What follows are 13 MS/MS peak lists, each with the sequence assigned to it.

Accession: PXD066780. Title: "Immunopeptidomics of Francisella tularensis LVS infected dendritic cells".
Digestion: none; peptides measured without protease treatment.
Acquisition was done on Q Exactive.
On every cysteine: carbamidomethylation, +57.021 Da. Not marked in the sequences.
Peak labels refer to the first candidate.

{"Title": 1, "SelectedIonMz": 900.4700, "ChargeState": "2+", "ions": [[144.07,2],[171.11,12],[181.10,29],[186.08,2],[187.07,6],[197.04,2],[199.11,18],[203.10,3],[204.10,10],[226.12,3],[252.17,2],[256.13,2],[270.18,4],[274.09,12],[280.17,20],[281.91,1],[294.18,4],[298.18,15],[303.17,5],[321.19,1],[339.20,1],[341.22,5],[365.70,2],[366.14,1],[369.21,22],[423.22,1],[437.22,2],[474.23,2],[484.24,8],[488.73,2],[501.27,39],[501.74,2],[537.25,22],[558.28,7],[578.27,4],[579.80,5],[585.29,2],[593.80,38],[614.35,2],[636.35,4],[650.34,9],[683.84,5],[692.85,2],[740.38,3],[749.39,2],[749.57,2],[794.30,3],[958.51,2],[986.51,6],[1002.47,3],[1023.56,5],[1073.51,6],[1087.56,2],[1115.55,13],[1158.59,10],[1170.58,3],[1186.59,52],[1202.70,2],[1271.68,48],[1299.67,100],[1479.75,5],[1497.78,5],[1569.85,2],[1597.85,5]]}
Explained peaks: y2 (204.10), y3 (303.17), y5 (501.27), y6 (614.35), b3 (339.20), b8 (986.51), b9 (1115.55), b9^2 (558.28), b10 (1186.59), b10^2 (593.80), b11 (1299.67), b11^2 (650.34), b13 (1497.78), b13^2 (749.39), y2-NH3 (187.07), y5-NH3 (484.24), b3-H2O (321.19), b10-NH3^2 (585.29), b13-H2O (1479.75), b13-H2O^2 (740.38), a8 (958.51), a9 (1087.56), a10 (1158.59), a11 (1271.68), internal-VA (171.11), internal-PT-H2O (181.10), internal-PT (199.11), internal-PQ (226.12), internal-PTV-H2O (280.17), internal-PTV (298.18), internal-PTVA (369.21)
Suggested sequence: IPQAERYQEALPTVAN
Assignment confidence: very likely

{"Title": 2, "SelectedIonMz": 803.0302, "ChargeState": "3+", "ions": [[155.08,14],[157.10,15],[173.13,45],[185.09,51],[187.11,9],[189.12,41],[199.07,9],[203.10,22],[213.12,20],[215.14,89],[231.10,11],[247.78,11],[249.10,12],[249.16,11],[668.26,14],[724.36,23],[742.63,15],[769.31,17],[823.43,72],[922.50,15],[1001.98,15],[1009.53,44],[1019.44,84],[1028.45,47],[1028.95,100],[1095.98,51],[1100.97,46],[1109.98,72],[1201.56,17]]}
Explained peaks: y2 (189.12), y6 (724.36), y7 (823.43), y8 (922.50), y9 (1009.53), b2 (155.08), b7 (668.26), b8 (769.31), b19^2 (1028.45), b20^2 (1109.98), b19-H2O^2 (1019.44), b20-H2O^2 (1100.97), internal-PS-CO (157.10), internal-PS (185.09), internal-SV (187.11), b19^2+i (1028.95)
Suggested sequence: GPSSDSHTSYYSESVVRESYIG
Assignment confidence: very likely

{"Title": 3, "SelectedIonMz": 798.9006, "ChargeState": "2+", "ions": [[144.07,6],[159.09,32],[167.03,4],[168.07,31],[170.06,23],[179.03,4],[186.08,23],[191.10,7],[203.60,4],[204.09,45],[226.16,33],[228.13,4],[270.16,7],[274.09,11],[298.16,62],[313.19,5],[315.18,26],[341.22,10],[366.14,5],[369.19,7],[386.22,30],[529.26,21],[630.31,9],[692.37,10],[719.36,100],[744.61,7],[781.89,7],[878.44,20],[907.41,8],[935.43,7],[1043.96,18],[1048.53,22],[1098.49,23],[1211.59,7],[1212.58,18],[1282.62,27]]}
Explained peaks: y2 (191.10), y7 (719.36), y9 (935.43), y10 (1098.49), y12 (1282.62), b2 (315.18), b3 (386.22), b7 (878.44), b2-NH3 (298.16), b3-NH3 (369.19), internal-PK (226.16), internal-PKS (313.19), internal-PKSSE (529.26), internal-PKSSET (630.31), W immonium (159.09)
Suggested sequence: WKALYTDPKSSETA
Assignment confidence: very likely

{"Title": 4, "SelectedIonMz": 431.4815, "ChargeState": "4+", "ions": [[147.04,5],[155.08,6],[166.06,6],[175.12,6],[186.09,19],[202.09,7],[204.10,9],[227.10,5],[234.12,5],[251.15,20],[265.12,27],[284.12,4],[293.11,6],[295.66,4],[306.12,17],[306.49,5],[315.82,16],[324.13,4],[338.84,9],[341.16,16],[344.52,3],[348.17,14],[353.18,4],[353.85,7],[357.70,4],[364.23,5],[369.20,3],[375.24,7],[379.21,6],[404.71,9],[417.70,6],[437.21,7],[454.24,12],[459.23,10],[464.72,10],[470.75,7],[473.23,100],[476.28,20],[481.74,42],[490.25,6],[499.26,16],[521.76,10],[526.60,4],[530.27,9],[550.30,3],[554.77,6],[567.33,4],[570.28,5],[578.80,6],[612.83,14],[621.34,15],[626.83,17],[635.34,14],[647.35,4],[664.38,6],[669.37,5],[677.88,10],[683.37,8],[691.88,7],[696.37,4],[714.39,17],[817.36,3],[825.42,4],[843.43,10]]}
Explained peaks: y2 (204.10), y3 (341.16), y4 (454.24), y5 (567.33), y6 (664.38), b7^2 (481.74), b8^2 (530.27), b8^3 (353.85), b9^2 (578.80), b10^2 (635.34), b11^2 (691.88), y2-H2O (186.09), y3-NH3 (324.13), y4-NH3 (437.21), y5-NH3 (550.30), y6-NH3 (647.35), b7-NH3^2 (473.23), b8-NH3^2 (521.76), b9-NH3^2 (570.28), b10-NH3^2 (626.83), b11-NH3^2 (683.37), internal-IH (251.15), internal-IIH (364.23), internal-IHQ (379.21)
Suggested sequence: KEDRRYNPPIIHQG
Assignment confidence: very likely

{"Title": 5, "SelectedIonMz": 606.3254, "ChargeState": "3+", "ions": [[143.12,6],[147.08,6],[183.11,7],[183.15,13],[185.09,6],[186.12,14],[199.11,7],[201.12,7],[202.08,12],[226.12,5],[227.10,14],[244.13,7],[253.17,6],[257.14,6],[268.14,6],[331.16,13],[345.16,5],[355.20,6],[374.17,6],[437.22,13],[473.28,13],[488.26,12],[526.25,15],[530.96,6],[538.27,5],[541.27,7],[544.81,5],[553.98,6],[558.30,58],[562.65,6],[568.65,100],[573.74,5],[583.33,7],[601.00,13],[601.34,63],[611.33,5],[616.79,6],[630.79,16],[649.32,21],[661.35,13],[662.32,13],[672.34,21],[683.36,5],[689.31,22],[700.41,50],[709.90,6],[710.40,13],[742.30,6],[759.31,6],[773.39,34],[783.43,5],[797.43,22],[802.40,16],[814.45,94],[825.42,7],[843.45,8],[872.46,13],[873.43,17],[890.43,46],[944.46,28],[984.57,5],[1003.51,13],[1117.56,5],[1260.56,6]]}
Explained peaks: y4 (473.28), y5 (601.34), y6 (700.41), y7 (814.45), y9 (984.57), b5 (649.32), b8 (890.43), b9 (1003.51), b10 (1117.56), y7-NH3 (797.43), a2 (201.12), internal-PSGI (355.20)
Suggested sequence: IDKYEPSGINVQRGQL
Assignment confidence: near certain

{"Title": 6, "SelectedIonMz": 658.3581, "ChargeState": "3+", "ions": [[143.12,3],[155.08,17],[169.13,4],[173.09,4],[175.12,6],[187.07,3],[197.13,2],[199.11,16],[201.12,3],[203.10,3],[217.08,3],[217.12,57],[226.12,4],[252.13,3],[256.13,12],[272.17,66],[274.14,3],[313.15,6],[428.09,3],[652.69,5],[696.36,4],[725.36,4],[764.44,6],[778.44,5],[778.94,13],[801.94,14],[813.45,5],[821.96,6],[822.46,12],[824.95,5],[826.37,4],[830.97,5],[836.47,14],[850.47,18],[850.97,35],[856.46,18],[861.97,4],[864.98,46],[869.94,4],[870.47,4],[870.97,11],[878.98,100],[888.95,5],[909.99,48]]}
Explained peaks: y2 (217.12), y3 (274.14), y18^2 (909.99), b2 (155.08), b3 (252.13), b15^2 (778.44), b16^2 (821.96), b17^2 (850.47), b18^2 (878.98), y2-H2O (199.11), y3-H2O (256.13), y4-H2O (313.15), b18-NH3^2 (870.47), internal-PV-CO (169.13), internal-PV (197.13), b17^2+i (850.97)
Suggested sequence: GPPVEQLRSPRVAPASGGPT
Assignment confidence: very likely

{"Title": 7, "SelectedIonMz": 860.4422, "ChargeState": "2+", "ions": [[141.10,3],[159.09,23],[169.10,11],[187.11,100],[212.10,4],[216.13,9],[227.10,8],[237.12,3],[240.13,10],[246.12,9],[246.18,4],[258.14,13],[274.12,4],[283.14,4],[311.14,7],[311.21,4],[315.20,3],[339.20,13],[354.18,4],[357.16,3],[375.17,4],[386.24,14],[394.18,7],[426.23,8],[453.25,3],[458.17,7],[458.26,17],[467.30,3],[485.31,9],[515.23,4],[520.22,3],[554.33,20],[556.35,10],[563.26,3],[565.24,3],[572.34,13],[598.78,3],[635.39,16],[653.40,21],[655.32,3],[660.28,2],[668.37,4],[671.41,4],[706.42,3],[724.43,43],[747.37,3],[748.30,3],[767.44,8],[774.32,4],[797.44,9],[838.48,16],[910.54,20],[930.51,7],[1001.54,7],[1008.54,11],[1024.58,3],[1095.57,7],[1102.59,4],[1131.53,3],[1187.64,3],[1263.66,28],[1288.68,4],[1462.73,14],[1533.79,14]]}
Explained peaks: y2 (187.11), y3 (258.14), y5 (485.31), y6 (572.34), y7 (671.41), y10 (910.54), y11 (1024.58), y12 (1187.64), y13 (1288.68), b14 (1462.73), y2-H2O (169.10), y3-H2O (240.13), y4-H2O (339.20), y6-H2O (554.33), y7-H2O (653.40), y8-H2O (724.43), b5-H2O (515.23), internal-NP (212.10), internal-SK (216.13), internal-SW-CO (246.12), internal-SW (274.12), internal-NPA (283.14), internal-VSK (315.20), internal-NPAA (354.18), internal-TSW-H2O (357.16), internal-TSW (375.17), internal-AVSK (386.24), internal-PAAVS (426.23), internal-WTYN (565.24), W immonium (159.09)
Suggested sequence: GTSWTYNPAAVSKVAPA
Assignment confidence: near certain

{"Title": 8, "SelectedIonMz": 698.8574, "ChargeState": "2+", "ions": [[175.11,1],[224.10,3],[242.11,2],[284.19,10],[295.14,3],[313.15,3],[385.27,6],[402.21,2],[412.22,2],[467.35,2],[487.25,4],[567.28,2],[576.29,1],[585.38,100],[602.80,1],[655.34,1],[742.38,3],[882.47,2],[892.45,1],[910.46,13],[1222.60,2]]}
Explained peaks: y2 (175.11), y6 (487.25), b7 (655.34), b8 (742.38), b10 (910.46), b13^2 (576.29), b14 (1222.60), b6-NH3 (567.28), b10-H2O (892.45), b14-H2O^2 (602.80), a10 (882.47)
Suggested sequence: KPTGEAASPAPGSAVG
Assignment confidence: very likely

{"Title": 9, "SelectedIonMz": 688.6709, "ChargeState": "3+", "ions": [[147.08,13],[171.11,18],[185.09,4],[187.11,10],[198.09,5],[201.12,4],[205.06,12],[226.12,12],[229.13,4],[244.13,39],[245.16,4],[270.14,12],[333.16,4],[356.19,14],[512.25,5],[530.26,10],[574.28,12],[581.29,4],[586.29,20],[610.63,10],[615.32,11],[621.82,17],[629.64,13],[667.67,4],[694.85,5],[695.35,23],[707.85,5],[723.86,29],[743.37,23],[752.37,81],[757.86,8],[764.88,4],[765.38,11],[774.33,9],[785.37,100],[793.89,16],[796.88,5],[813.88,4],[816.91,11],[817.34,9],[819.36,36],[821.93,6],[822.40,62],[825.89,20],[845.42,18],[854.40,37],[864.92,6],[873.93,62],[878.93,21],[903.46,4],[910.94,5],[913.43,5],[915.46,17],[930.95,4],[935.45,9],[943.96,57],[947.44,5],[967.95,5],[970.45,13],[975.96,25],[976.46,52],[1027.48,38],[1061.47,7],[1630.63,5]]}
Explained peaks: y1 (147.08), y2 (244.13), y13^2 (707.85), y14^2 (743.37), y15^2 (816.91), y16^2 (845.42), y17^2 (873.93), y18^2 (947.44), y19^2 (975.96), b2 (171.11), b18^2 (910.94), y2-H2O (226.12), y9-H2O (1027.48), y17-H2O^2 (864.92), y19-CH4SO^2 (943.96), b7-CH4SO (586.29), internal-GGFA (333.16), y19^2+i (976.46)
Suggested sequence: IGM[Oxidation]GGFAAARALSTRNDDPQ
Assignment confidence: very likely

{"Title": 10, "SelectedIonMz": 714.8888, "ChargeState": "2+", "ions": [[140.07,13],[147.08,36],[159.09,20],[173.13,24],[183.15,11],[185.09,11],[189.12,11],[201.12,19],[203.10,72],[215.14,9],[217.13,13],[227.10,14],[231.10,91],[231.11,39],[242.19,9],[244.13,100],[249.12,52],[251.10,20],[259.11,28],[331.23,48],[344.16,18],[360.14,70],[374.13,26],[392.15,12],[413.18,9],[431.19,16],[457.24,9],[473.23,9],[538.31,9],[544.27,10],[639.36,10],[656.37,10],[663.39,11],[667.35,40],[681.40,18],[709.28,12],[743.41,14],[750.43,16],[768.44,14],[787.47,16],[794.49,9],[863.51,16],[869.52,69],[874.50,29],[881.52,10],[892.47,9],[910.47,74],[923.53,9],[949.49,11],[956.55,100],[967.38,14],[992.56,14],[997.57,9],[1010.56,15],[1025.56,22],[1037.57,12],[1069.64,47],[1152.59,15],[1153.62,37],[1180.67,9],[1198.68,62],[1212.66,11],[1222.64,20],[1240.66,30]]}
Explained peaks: y2 (189.12), y8 (869.52), y9 (956.55), y10 (1069.64), y11 (1198.68), b2 (231.10), b3 (360.14), b4 (473.23), b9 (1025.56), b10 (1153.62), b11 (1240.66), y11-H2O (1180.67), b11-H2O (1222.64), a2 (203.10), a9 (997.57), a11 (1212.66), internal-PRVLQS (681.40)
Suggested sequence: TEEISPRVLQSLG
Assignment confidence: near certain

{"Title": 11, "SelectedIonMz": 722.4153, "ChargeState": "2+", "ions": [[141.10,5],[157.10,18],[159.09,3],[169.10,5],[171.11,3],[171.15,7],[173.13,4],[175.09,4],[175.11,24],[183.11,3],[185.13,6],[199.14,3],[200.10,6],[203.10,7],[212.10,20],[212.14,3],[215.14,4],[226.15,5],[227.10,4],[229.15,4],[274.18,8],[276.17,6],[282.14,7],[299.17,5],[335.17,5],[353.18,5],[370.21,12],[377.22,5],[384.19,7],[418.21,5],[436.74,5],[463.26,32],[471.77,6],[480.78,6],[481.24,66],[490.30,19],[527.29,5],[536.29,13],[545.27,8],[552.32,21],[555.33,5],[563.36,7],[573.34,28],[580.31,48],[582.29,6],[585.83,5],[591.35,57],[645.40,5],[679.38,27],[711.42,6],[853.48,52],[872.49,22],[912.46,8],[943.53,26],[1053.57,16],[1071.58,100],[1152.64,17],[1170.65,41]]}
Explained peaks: y2 (175.11), y3 (274.18), y9 (853.48), b2 (276.17), b3 (377.22), b4 (490.30), b5 (591.35), b8 (872.49), b8^2 (436.74), b9 (943.53), b10 (1071.58), b10^2 (536.29), b11 (1170.65), b11^2 (585.83), y2-H2O (157.10), b5-H2O (573.34), b9-H2O^2 (463.26), b10-H2O (1053.57), b10-H2O^2 (527.29), b11-H2O (1152.64), a5 (563.36), internal-VV-CO (171.15), internal-VV (199.14), internal-AQ (200.10), internal-TI (215.14), internal-PPS (282.14), internal-AQV (299.17), internal-PPSA (353.18), internal-PSAQ (384.19), internal-PPSAQ (481.24), internal-PPSAQV (580.31)
Suggested sequence: KFTITPPSAQVVGV
Assignment confidence: near certain

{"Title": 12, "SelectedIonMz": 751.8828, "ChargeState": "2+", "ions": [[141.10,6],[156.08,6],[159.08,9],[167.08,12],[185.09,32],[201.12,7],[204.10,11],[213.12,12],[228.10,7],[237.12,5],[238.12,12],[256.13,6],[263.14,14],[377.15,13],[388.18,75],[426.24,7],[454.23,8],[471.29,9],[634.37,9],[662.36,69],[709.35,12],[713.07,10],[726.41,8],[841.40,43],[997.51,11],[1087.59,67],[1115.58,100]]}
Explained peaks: y3 (204.10), y5 (388.18), y10 (841.40), y11 (997.51), b2 (159.08), b6 (662.36), b11 (1115.58), b3-H2O (228.10), a6 (634.37), a11 (1087.59), internal-PS-H2O (167.08), internal-PS (185.09), internal-APS-H2O (238.12), internal-APS (256.13), internal-PPSTA (454.23)
Suggested sequence: SASFLRPPSTAPSAGG
Assignment confidence: very likely

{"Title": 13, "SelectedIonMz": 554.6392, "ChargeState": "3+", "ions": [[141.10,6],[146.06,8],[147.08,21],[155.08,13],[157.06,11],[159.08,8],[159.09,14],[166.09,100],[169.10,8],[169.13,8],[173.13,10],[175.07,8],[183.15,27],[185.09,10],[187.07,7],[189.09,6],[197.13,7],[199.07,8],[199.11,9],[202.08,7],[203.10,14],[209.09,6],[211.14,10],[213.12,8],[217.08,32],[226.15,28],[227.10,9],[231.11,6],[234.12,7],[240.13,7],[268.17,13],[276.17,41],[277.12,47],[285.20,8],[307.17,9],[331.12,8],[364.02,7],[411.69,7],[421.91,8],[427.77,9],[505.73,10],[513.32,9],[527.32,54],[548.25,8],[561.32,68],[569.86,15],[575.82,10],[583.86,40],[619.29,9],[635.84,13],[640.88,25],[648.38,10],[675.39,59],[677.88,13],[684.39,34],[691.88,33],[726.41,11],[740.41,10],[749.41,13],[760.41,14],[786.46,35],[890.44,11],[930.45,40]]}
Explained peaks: y1 (166.09), b2 (285.20), b4 (561.32), b6 (786.46), b9^2 (527.32), b10^2 (583.86), b11^2 (640.88), b12^2 (684.39), y2-H2O (277.12), b12-H2O^2 (675.39), b13-NH3^2 (740.41), internal-GP (155.08), internal-PL-CO (183.15), internal-SE-CO (189.09), internal-SE-H2O (199.07), internal-EP-CO (199.11), internal-NS (202.08), internal-EP-H2O (209.09), internal-PL (211.14), internal-SE (217.08), internal-PK (226.15), internal-EP (227.10), internal-GPL (268.17), internal-NSE (331.12)
Suggested sequence: RKFEPKGPLINSEF
Assignment confidence: near certain